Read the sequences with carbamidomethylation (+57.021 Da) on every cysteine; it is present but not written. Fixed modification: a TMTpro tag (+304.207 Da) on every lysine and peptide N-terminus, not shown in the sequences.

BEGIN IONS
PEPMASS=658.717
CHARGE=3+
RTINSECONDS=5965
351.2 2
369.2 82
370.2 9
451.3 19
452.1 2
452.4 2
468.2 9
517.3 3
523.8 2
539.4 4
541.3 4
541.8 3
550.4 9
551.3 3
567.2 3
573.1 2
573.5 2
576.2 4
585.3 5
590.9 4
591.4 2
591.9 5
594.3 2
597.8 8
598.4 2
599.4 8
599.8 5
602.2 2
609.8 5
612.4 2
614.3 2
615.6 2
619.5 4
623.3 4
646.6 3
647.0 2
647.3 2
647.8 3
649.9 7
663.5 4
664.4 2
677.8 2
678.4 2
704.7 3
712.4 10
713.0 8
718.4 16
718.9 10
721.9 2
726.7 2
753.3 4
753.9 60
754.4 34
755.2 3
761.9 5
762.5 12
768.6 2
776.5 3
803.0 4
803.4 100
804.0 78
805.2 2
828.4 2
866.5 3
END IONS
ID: YAGSLADVLQLAVPPR
Reliability: 90%
Calculated monoisotopic mass: 1973.1271 Da
Share of listed intensity explained: 50%
From protein: Probable replication restart protein PriA (priA, A0A291Q3T6)
Location: 152-167
Measured neutral mass: 1973.129 Da
Residues whose order the peaks leave open: Y1-V13, P14-R16
Ions assigned:
369.2,y3
370.2,y3 isotope
451.3,y4-NH3
468.2,y4 or b1
718.4,y14 2+ or b11 2+
753.9,y15 2+ or b12 2+
762.5,y7-H2O
803.4,b13 2+

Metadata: The sample comes from Streptomyces formicae. Experimental condition: material: whole-cell biomass; medium: SFM agar; time: 5 days growth. Digestion of the proteins employed trypsin. Fragmentation was carried out by CID, with Orbitrap Eclipse as the instrument. Fragments were measured at unit resolution, so match them within 0.5 m/z.